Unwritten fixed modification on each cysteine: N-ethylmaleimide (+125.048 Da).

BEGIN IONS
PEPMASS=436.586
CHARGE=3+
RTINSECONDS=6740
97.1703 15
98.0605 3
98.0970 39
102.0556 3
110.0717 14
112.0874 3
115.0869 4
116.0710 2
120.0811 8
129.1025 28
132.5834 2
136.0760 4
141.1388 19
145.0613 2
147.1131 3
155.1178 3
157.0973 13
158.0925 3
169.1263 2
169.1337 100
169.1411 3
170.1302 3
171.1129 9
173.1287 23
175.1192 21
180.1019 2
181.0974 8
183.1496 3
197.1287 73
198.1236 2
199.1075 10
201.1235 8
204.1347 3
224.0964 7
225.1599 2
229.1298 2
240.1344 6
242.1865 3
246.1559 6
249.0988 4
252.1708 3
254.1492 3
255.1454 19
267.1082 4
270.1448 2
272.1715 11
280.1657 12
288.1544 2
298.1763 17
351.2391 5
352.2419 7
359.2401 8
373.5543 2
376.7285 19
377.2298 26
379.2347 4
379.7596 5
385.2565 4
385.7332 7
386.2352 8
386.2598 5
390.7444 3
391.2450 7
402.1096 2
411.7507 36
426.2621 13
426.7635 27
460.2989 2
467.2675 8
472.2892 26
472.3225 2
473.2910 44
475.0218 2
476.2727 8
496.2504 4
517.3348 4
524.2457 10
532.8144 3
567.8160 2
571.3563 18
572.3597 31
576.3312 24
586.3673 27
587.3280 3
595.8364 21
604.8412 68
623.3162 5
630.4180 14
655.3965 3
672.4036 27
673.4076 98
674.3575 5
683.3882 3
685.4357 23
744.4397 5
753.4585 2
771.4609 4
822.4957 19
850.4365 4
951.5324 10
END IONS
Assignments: y1+ 175.1192, y2+ 246.1559, y3+ 359.2401, y4+ 472.3225, y5+ 586.3673, y6+ 685.4357, y7+ 822.4957, y7++ 411.7507, y8+ 951.5324, y8++ 476.2727, y9++ 532.8144, y10++ 576.3312, y11++ 604.8412, b2+ 157.0973, b6+ 623.3162, y1-NH3+ 158.0925, y2-NH3+ 229.1298, y8-H2O++ 467.2675, y10-NH3++ 567.8160, y11-H2O++ 595.8364, a2+ 129.1025, imm E 102.0556, imm H 110.0717, imm R-NH3 112.0874
Proposed peptides: {"VGSLEHVNLLAR": "confident"}
Formula: C57H98N18O17 | Calculated monoisotopic mass: 1306.7357 Da | Explained intensity: 28% | Cleavages seen: 11 of 11 | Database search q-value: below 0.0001 | From protein: Liprin-alpha, isoform E (Liprin-alpha, M9PCD4) | Location: 673-684 | Species: Drosophila melanogaster | Measured neutral mass: 1306.736 Da

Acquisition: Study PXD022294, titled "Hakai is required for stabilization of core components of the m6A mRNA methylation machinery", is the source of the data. Organism of origin: Drosophila melanogaster. Experimental condition: strain: S2R+; material: cells; genotype: control knockdown (lacZ dsRNA). The protein sample was treated with trypsin for digestion. Fragmentation was carried out by HCD, with Q Exactive Plus as the instrument.